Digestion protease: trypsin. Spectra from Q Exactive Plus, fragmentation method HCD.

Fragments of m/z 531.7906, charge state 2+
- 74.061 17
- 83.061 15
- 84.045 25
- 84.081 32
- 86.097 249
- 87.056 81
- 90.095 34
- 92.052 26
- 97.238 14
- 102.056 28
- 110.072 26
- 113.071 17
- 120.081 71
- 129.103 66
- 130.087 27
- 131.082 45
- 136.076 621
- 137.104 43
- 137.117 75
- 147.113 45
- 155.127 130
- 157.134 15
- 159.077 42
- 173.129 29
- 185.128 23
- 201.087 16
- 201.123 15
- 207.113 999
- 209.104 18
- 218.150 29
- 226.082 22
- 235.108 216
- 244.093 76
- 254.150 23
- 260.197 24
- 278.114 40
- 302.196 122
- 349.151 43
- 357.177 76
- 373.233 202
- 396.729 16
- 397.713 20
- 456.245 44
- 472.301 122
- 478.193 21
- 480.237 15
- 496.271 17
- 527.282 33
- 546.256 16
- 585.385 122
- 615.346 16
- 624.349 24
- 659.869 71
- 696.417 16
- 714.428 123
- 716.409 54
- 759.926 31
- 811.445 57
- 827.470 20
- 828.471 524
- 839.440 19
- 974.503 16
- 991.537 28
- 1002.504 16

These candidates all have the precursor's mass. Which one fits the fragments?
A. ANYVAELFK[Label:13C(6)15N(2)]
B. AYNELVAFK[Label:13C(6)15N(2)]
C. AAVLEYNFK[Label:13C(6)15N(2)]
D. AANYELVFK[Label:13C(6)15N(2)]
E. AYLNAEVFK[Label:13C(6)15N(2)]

B fits best. Per candidate, the matched b and y ions number 6 for A, 12 for B, 4 for C, 4 for D and 6 for E.

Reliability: confident
Marked peaks: 84.045 is imm(E-H2O) | 86.097 is imm(L/I) | 87.056 is imm(N) | 102.056 is imm(E) | 120.081 is imm(F) | 136.076 is imm(Y) | 137.117 is y1-H2O | 155.127 is y1 | 207.113 is a2 | 226.082 is internal NE-H2O | 235.108 is b2 | 244.093 is internal NE | 278.114 is internal YN | 302.196 is y2 | 349.151 is b3 | 357.177 is internal NEL | 373.233 is y3 | 456.245 is internal NELV | 472.301 is y4 | 478.193 is b4 | 496.271 is y8^2+ | 585.385 is y5 | 696.417 is y6-H2O | 714.428 is y6 | 811.445 is y7-NH3 | 828.471 is y7 | 974.503 is y8-NH3 | 991.537 is y8